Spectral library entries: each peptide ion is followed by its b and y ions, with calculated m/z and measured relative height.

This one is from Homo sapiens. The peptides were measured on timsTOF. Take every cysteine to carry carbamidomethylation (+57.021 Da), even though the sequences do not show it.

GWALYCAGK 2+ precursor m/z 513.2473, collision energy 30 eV
244.108	26	b2
275.171	64	y3
315.145	24	b3
435.202	22	y4
598.265	100	y5
711.349	52	y6
782.387	52	y7

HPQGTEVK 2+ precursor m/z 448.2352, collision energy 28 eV
521.247	81	b5
533.293	100	y5
650.289	46	b6
661.352	34	y6
749.358	48	b7
758.404	62	y7

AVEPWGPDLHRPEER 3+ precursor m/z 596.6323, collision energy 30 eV
343.683	33	y5^2
468.754	52	y7^2
530.257	47	y4
574.794	36	y9^2
603.305	100	y10^2
686.358	13	y5
696.344	73	y11^2
737.362	33	b7
744.871	94	y12^2
809.392	32	y13^2
936.501	49	y7

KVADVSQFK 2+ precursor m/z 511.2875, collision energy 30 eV
294.181	100	y2
509.272	41	y4
600.335	61	b6
608.340	46	y5
723.367	60	y6
728.394	80	b7
794.404	89	y7
893.473	25	y8

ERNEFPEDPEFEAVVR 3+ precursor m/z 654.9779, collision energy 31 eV
373.256	79	y3
444.293	75	y4
473.753	100	y8^2
529.237	51	b4
531.267	69	y9^2
573.336	60	y5
622.265	30	b10^2
676.305	63	b5
720.404	63	y6
849.446	37	y7
902.400	26	b7
946.499	46	y8
1017.427	68	b8
1061.526	58	y9

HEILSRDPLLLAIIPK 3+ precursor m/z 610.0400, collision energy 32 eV
244.166	45	y2
267.109	62	b2
380.193	37	b3
426.222	99	b7^2
531.291	54	b9^2
541.371	41	y5
587.833	34	b10^2
644.375	38	b11^2
679.893	100	b12^2
736.435	35	b13^2
781.506	68	y14^2
1174.658	40	b10

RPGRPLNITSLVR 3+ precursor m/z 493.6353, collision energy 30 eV
474.303	59	y4
503.301	78	b9^2
546.817	48	b10^2
575.351	100	y5
603.359	51	b11^2
613.372	34	y11^2
652.893	53	b12^2
661.899	62	y12^2
688.435	48	y6
802.478	50	y7
915.562	83	y8
1012.615	29	y9

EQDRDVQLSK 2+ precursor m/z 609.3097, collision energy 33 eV
347.229	39	y3
475.287	53	y4
529.237	50	b4
574.356	55	y5
644.263	55	b5
689.383	100	y6
743.332	40	b6
845.484	31	y7
871.390	71	b7
984.474	23	b8
1071.506	25	b9